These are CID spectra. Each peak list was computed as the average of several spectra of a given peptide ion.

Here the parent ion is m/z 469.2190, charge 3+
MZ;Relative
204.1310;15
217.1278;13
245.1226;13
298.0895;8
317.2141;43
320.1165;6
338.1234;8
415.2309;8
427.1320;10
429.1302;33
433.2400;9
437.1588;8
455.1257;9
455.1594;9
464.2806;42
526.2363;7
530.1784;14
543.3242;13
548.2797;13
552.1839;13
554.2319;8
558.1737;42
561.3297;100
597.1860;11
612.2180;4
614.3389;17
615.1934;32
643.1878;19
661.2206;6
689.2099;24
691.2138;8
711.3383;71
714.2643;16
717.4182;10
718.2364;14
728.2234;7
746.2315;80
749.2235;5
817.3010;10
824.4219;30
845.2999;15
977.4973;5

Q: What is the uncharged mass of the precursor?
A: With 1.00728 as the proton mass, (m/z − 1.00728) × 3 = 1404.635 Da.

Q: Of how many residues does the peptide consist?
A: It contains 12 residues.

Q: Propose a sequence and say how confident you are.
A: MC[+57.0215]HEMGVPFLGK
Match confidence: secure

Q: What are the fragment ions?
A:
* 204.13 = y2
* 217.13 = int(PF-CO)
* 245.12 = int(PF)
* 298.09 = int(C[+57.0215]H)
* 317.21 = y3
* 415.23 = int(PFLG)
* 427.13 = int(C[+57.0215]HE)
* 429.13 = b3
* 455.16 = int(HEMG)
* 464.28 = y4
* 530.18 = a4
* 558.17 = b4
* 561.33 = y5
* 661.22 = a5
* 689.21 = b5
* 717.42 = y7
* 718.24 = a6
* 728.22 = b6-H2O
* 746.23 = b6
* 817.30 = a7
* 845.30 = b7
* 977.50 = y9